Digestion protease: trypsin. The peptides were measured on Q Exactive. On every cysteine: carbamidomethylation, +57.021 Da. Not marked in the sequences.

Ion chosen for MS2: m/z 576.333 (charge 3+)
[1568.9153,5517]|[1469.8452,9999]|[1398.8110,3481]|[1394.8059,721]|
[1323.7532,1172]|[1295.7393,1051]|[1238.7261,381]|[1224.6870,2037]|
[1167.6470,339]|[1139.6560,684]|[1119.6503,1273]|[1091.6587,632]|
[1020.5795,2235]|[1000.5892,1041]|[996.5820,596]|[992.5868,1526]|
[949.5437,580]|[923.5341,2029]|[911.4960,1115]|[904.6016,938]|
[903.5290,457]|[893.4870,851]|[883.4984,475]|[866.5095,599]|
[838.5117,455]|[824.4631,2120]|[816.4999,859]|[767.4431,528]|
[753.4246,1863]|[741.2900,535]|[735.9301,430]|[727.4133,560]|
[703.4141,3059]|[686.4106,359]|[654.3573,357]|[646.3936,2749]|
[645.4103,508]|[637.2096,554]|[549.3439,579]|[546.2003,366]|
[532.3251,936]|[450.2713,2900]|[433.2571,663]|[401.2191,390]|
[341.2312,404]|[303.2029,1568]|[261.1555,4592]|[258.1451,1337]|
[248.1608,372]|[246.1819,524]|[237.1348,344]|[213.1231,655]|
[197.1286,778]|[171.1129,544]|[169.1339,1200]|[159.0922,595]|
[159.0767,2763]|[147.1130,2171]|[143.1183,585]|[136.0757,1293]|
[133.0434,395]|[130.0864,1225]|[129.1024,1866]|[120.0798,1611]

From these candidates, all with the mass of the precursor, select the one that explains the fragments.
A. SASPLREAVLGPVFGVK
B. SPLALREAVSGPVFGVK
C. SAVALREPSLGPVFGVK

C fits best. Matched b and y ion counts: 11 for A, 8 for B and 18 for C.

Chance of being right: 99%
Fragment matches:
m/z 120.0798: Imm-F
m/z 129.1024: y1-H2O
m/z 130.0864: y1-NH3
m/z 143.1183: AV-CO internal
m/z 147.1130: y1
m/z 159.0767: b2
m/z 169.1339: PV-CO internal
m/z 171.1129: AV internal
m/z 197.1286: PV internal
m/z 246.1819: y2
m/z 258.1451: b3
m/z 303.2029: y3
m/z 341.2312: ALR internal
m/z 401.2191: GPVF internal
m/z 450.2713: y4
m/z 549.3439: y5
m/z 646.3936: y6
m/z 703.4141: y7
m/z 727.4133: b7
m/z 816.4999: y8
m/z 824.4631: b8
m/z 883.4984: a9
m/z 893.4870: b9-H2O
m/z 903.5290: y9
m/z 911.4960: b9
m/z 1000.5892: y10
m/z 1398.8110: y13
m/z 1469.8452: y14
m/z 1568.9153: y15